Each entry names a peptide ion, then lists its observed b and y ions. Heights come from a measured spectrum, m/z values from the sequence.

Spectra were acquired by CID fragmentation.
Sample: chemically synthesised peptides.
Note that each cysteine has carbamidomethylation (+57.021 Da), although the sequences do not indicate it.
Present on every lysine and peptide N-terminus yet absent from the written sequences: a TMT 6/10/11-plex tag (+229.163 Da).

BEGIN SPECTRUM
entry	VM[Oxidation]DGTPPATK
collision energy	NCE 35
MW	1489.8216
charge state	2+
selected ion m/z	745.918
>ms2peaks
329.239:120 (b1)
376.276:110 (y1)
476.274:40 (b2)
477.323:130 (y2)
548.361:190 (y3)
591.301:570 (b3)
645.413:210 (y4)
648.322:60 (b4)
749.370:30 (b5)
843.514:50 (y6)
846.423:10 (b6)
900.535:1000 (y7)
1014.513:40 (b8)
1015.562:80 (y8)
1115.560:30 (b9)
1162.598:70 (y9)
END SPECTRUM

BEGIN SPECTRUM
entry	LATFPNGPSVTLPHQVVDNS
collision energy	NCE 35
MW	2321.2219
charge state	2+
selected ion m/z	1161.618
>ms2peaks
343.254:40 (b1)
414.291:80 (b2)
434.188:10 (y4)
515.339:130 (b3)
533.257:10 (y5)
648.333:10 (y12²⁺)
661.315:40 (y6)
662.407:350 (b4)
759.460:10 (b5)
798.374:60 (y7)
831.464:80 (b14²⁺)
873.503:120 (b6)
895.427:1000 (y8)
930.525:140 (b7)
945.028:480 (b16²⁺)
990.495:10 (y19²⁺)
994.562:350 (b17²⁺)
1008.511:60 (y9)
1052.075:590 (b18²⁺)
1109.559:490 (y10)
1114.609:60 (b9)
1208.627:20 (y11)
1213.678:200 (b10)
1295.659:10 (y12)
1314.725:260 (b11)
1392.712:60 (y13)
1427.810:900 (b12)
1449.733:60 (y14)
1524.862:10 (b13)
1563.776:10 (y15)
1660.829:220 (y16)
1661.921:190 (b14)
1807.897:30 (y17)
1908.945:20 (y18)
1979.982:20 (y19)
END SPECTRUM

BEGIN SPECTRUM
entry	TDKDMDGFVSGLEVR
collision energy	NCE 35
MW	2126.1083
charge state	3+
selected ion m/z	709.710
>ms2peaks
274.187:170 (y2)
330.687:10 (y6²⁺)
331.218:20 (b1)
402.255:20 (b3²⁺)
403.230:10 (y3)
446.245:120 (b2)
459.768:490 (b4²⁺)
516.314:10 (y4)
525.289:40 (b5²⁺)
573.336:60 (y5)
582.802:1000 (b6²⁺)
611.313:90 (b7²⁺)
660.367:120 (y6)
662.814:30 (y12²⁺)
684.847:140 (b8²⁺)
734.381:150 (b9²⁺)
759.436:70 (y7)
777.897:60 (b10²⁺)
806.408:130 (b11²⁺)
841.443:190 (y13²⁺)
862.950:140 (b12²⁺)
898.956:60 (y14²⁺)
906.504:30 (y8)
918.530:80 (b4)
927.471:630 (b13²⁺)
963.526:380 (y9)
977.006:150 (b14²⁺)
1078.553:40 (y10)
1164.597:10 (b6)
1209.593:100 (y11)
END SPECTRUM

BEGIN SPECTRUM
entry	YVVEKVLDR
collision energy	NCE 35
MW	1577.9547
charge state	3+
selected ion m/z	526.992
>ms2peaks
175.119:90 (y1)
393.234:30 (b1)
430.282:80 (y5²⁺)
492.302:40 (b2)
494.803:30 (y6²⁺)
502.298:10 (y4)
539.339:100 (b5²⁺)
544.337:20 (y7²⁺)
588.873:130 (b6²⁺)
591.370:20 (b3)
593.871:50 (y8²⁺)
645.415:60 (b7²⁺)
702.929:1000 (b8²⁺)
720.413:40 (b4)
END SPECTRUM

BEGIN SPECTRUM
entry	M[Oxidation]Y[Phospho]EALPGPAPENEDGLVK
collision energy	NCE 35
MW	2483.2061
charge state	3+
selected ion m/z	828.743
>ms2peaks
323.228:20 (y4²⁺)
376.276:70 (y1)
377.206:10 (b1)
475.344:50 (y2)
588.428:10 (y3)
615.332:110 (y9²⁺)
645.450:20 (y4)
699.377:50 (y11²⁺)
727.888:20 (y12²⁺)
749.278:20 (b3)
760.477:30 (y5)
776.414:1000 (y13²⁺)
820.315:80 (b4)
889.519:20 (y6)
933.399:570 (b5)
1003.562:20 (y7)
1054.511:10 (y17²⁺)
1087.473:20 (b7)
1229.657:70 (y9)
1255.563:70 (b9)
END SPECTRUM

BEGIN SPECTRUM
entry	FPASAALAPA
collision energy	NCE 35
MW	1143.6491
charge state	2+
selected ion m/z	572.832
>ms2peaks
187.108:360 (y2)
258.145:40 (y3)
474.291:20 (b2)
545.328:20 (b3)
774.435:30 (b6)
887.519:80 (b7)
958.556:1000 (b8)
END SPECTRUM

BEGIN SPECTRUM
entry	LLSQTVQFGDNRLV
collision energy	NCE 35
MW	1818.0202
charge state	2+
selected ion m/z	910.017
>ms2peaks
343.254:190 (b1)
387.271:10 (y3)
456.338:230 (b2)
501.314:1000 (y4)
543.370:120 (b3)
616.341:30 (y5)
671.429:170 (b4)
673.363:150 (y6)
682.352:20 (y12²⁺)
738.894:10 (y13²⁺)
772.477:300 (b5)
794.936:670 (b12²⁺)
820.431:240 (y7)
851.478:420 (b13²⁺)
871.545:330 (b6)
948.490:210 (y8)
999.604:350 (b7)
1047.558:200 (y9)
1146.672:200 (b8)
1148.606:240 (y10)
1203.693:70 (b9)
1276.664:110 (y11)
1318.720:890 (b10)
1363.696:360 (y12)
1432.763:40 (b11)
1476.781:240 (y13)
END SPECTRUM

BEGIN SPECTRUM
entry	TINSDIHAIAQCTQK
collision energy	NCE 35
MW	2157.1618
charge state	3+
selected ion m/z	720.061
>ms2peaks
331.218:20 (b1)
376.276:210 (y1)
444.302:20 (b2)
447.239:20 (y5²⁺)
482.758:40 (y6²⁺)
504.334:190 (y2)
505.777:700 (b7²⁺)
541.296:1000 (b8²⁺)
558.345:20 (b3)
574.818:70 (y8²⁺)
597.838:800 (b9²⁺)
605.382:330 (y3)
633.356:800 (b10²⁺)
643.348:120 (y9²⁺)
645.377:50 (b4)
697.385:520 (b11²⁺)
699.890:980 (y10²⁺)
760.404:870 (b5)
765.413:450 (y4)
777.401:210 (b12²⁺)
800.919:20 (y12²⁺)
827.925:90 (b13²⁺)
873.488:470 (b6)
891.954:200 (b14²⁺)
893.471:500 (y5)
914.483:20 (y14²⁺)
964.508:680 (y6)
1010.547:90 (b7)
1077.592:280 (y7)
1081.584:70 (b8)
1148.630:160 (y8)
1194.668:40 (b9)
1265.705:40 (b10)
1285.688:40 (y9)
END SPECTRUM

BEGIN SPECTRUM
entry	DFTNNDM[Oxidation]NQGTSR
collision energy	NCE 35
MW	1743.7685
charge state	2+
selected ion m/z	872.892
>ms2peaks
345.197:202 (b1)
363.199:10 (y3)
420.220:40 (y4)
492.266:81 (b2)
548.279:30 (y5)
593.313:81 (b3)
662.322:40 (y6)
707.356:91 (b4)
809.357:556 (y7)
821.399:81 (b5)
924.384:30 (y8)
936.426:1000 (b6)
1038.427:51 (y9)
1083.461:40 (b7)
1152.470:61 (y10)
1197.504:40 (b8)
1253.517:71 (y11)
1325.563:51 (b9)
1382.584:30 (b10)
1400.586:162 (y12)
1483.632:20 (b11)
1570.664:30 (b12)
END SPECTRUM

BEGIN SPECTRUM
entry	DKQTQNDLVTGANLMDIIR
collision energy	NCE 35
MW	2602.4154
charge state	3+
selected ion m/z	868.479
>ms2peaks
345.197:105 (b1)
351.731:13 (b2²⁺)
401.287:118 (y3)
415.760:26 (b3²⁺)
466.284:26 (b4²⁺)
473.263:13 (y8²⁺)
516.314:92 (y4)
530.314:105 (b5²⁺)
587.335:92 (b6²⁺)
644.849:1000 (b7²⁺)
647.354:79 (y5)
658.374:13 (y12²⁺)
701.391:869 (b8²⁺)
702.455:158 (b2)
750.925:790 (b9²⁺)
760.439:53 (y6)
772.909:13 (y14²⁺)
801.449:132 (b10²⁺)
829.959:79 (b11²⁺)
830.514:105 (b3)
874.482:79 (y7)
922.499:132 (b13²⁺)
931.561:26 (b4)
945.519:105 (y8)
979.041:105 (b14²⁺)
1002.540:329 (y9)
1044.562:53 (b15²⁺)
1059.620:53 (b5)
1102.075:276 (b16²⁺)
1103.588:697 (y10)
1130.120:197 (y18²⁺)
1158.617:53 (b17²⁺)
1173.663:13 (b6)
1202.656:211 (y11)
1215.159:79 (b18²⁺)
1288.690:26 (b7)
1315.740:197 (y12)
1401.774:26 (b8)
1430.767:26 (y13)
1500.842:39 (b9)
1544.810:26 (y14)
END SPECTRUM

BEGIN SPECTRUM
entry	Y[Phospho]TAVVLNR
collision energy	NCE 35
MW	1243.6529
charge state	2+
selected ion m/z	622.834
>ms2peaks
175.119:20 (y1)
289.162:90 (y2)
402.246:250 (y3)
473.200:80 (b1)
501.314:360 (y4)
574.248:1000 (b2)
600.383:250 (y5)
645.285:120 (b3)
671.420:50 (y6)
744.353:510 (b4)
772.468:70 (y7)
843.422:450 (b5)
956.506:180 (b6)
1070.548:250 (b7)
END SPECTRUM

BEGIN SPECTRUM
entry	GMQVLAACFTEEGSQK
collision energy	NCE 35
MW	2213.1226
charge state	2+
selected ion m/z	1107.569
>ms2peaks
376.276:160 (y1)
418.232:180 (b2)
504.334:70 (y2)
546.291:610 (b3)
591.366:80 (y3)
645.359:810 (b4)
648.388:390 (y4)
758.443:1000 (b5)
777.430:380 (y5)
785.393:20 (y12²⁺)
829.480:820 (b6)
900.517:600 (b7)
906.473:210 (y6)
1007.521:460 (y7)
1060.548:260 (b8)
1154.589:270 (y8)
1207.616:140 (b9)
1308.664:120 (b10)
1314.620:600 (y9)
1385.657:810 (y10)
1437.707:210 (b11)
1456.694:850 (y11)
1566.749:250 (b12)
1569.778:480 (y12)
1623.771:40 (b13)
1668.846:190 (y13)
1710.803:60 (b14)
1796.905:50 (y14)
1838.861:90 (b15)
1927.946:20 (y15)
END SPECTRUM

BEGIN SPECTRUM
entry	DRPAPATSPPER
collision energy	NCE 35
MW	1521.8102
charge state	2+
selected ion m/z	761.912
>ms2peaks
345.197:100 (b1)
498.267:130 (y4)
501.298:130 (b2)
513.282:20 (b8²⁺)
561.809:20 (b9²⁺)
585.299:40 (y5)
589.817:1000 (y11²⁺)
610.335:10 (b10²⁺)
669.388:30 (b4)
674.857:90 (b11²⁺)
686.347:20 (y6)
837.478:30 (b6)
854.437:80 (y8)
925.474:20 (y9)
938.526:30 (b7)
1022.527:490 (y10)
1025.558:120 (b8)
1178.628:30 (y11)
1348.706:180 (b11)
END SPECTRUM

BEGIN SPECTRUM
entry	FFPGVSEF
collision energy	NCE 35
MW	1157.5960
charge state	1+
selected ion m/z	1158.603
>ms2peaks
377.239:240 (b1)
524.307:810 (b2)
621.360:40 (b3)
635.304:460 (y6)
678.381:300 (b4)
777.450:630 (b5)
782.372:400 (y7)
864.482:300 (b6)
993.524:1000 (b7)
END SPECTRUM